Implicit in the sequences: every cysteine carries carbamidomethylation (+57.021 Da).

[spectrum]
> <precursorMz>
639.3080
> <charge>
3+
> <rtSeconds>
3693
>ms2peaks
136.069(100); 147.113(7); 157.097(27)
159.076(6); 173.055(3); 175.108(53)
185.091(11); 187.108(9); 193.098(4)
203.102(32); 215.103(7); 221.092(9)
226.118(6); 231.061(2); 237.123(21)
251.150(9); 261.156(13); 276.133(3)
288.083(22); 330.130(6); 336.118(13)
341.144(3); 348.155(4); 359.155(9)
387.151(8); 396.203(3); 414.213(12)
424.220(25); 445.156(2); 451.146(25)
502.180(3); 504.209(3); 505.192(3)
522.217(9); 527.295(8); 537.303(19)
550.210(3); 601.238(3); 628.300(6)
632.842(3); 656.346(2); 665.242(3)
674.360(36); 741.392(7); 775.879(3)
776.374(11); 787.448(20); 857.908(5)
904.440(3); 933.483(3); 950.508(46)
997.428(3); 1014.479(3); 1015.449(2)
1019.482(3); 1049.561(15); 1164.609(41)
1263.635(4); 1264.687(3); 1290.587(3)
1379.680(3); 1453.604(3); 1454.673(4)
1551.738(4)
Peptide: TTYGDDVDVYLHLYNK (99%)
Modified residues: none; Molecular formula: C87H126N20O29; Precursor mass error: +1.2 ppm; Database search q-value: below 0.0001; Organism: Sordaria macrospora; Order not shown by the fragments: G4-V7, D8-V9
Assignments: 147.113 [y1+], 261.156 [y2+], 424.220 [y3+], 537.303 [y4+], 674.360 [y5+], 787.448 [y6+], 950.508 [y7+], 1164.609 [y9+], 775.879 [y13++], 203.102 [b2+], 933.483 [y7-NH3+], 185.091 [b2-H2O+], 348.155 [b3-H2O+], 175.108 [a2+], 173.055 [int GD], 187.108 [int DV-CO], 193.098 [int YG-CO], 215.103 [int DV], 221.092 [int YG], 231.061 [int DD], 251.150 [int LH], 288.083 [int GDD], 330.130 [int DDV], 336.118 [int YGD], 387.151 [int GDDV], 414.213 [int YLH], 445.156 [int DDVD], 451.146 [int YGDD], 527.295 [int YLHL]

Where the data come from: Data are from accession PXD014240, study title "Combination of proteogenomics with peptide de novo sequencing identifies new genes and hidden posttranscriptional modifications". Taxonomy: Sordaria macrospora. Conditions of this sample: strain: R19027 (wild type); genotype: wild type; genome: PRJNA391581; material: mycelium; time: 7 days; medium: BMM liquid medium; method: trypsin digestion, pH 8. Proteins were digested with trypsin.